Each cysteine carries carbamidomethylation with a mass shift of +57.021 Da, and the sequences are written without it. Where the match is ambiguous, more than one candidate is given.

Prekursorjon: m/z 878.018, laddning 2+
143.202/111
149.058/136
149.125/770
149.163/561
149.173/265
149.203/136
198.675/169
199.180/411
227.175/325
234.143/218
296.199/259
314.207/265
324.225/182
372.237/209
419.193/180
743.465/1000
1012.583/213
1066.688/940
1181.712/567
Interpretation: LLSLM[Oxidation]DPLLPLSVLSK
Probability correct: 90%
Calculated mass: 1754.0263 Da | Share of listed intensity explained: 63% | Bonds covered: 6 of 15 | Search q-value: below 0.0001 | Protein: Hormone-sensitive lipase (LIPE, Q05469) | Location: 767-782 | Taxon: Homo sapiens
Matched peaks:
* 199.180 = a2
* 227.175 = b2
* 234.143 = y2
* 296.199 = b3-H2O
* 314.207 = b3
* 324.225 = PLL internal
* 743.465 = y7
* 1012.583 = b9
* 1066.688 = y10
* 1181.712 = y11

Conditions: The sample was obtained from Homo sapiens. RPE pellets freeze/thawed, differential centrifugation to organelle-enriched fraction; surfactant cocktail extraction, precipitation, on-pellet tryptic digestion; nano-LC (65 cm C18, 180 min) Orbitrap Fusion Lumos DDA, HCD, 240k MS1 (IonStar label-free). Sample conditions: material: retinal pigment epithelium, organelle-enriched fraction; clinical group: no AMD (Minnesota Grading System stage 1). For digestion, trypsin was used. Instrument used: Orbitrap Fusion Lumos.